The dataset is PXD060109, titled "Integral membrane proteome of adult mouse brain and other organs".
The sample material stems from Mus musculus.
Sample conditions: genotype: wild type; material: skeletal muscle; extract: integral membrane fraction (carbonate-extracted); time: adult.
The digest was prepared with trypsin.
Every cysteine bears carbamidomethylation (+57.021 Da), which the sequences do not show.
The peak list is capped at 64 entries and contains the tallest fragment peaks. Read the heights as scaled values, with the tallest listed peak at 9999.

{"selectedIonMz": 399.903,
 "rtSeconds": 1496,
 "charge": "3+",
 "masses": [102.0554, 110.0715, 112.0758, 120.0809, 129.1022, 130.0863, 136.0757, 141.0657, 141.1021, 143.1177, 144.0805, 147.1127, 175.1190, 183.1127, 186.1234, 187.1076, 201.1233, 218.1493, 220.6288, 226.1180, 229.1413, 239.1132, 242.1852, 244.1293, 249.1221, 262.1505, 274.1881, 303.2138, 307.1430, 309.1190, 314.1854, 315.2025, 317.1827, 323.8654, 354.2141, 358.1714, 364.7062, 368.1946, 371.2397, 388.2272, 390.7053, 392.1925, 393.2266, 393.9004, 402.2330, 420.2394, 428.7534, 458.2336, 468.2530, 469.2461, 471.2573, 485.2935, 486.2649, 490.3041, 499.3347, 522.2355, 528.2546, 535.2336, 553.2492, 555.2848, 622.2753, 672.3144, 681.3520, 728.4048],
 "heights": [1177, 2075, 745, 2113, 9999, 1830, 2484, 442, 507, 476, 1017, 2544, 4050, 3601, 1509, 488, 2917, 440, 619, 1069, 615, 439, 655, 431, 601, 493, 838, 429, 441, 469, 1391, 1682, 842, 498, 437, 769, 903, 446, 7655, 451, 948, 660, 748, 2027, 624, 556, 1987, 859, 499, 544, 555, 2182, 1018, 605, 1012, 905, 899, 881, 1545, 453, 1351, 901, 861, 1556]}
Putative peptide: EVLKNDKPVR
P(correct): 0.99
Modifications: none
Cleavages seen: 7 of 9
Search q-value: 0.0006
Observed mass: 1196.687 Da
Residues the ladder does not order: E1-V2, N5-D6
Ions assigned: 175.1190 = y1 | 274.1881 = y2 | 371.2397 = y3 | 186.1234 = y3++ | 499.3347 = y4 | 728.4048 = y6 | 364.7062 = y6++ | 428.7534 = y7++ | 485.2935 = y8++ | 323.8654 = y8+++ | 354.2141 = y3-NH3 | 420.2394 = y7-NH3++ | 681.3520 = b6-H2O | 102.0554 = a1 | 201.1233 = a2 | 393.9004 = p-H2O+++ | 358.1714 = int KND | 471.2573 = int LKND | 486.2649 = int KNDK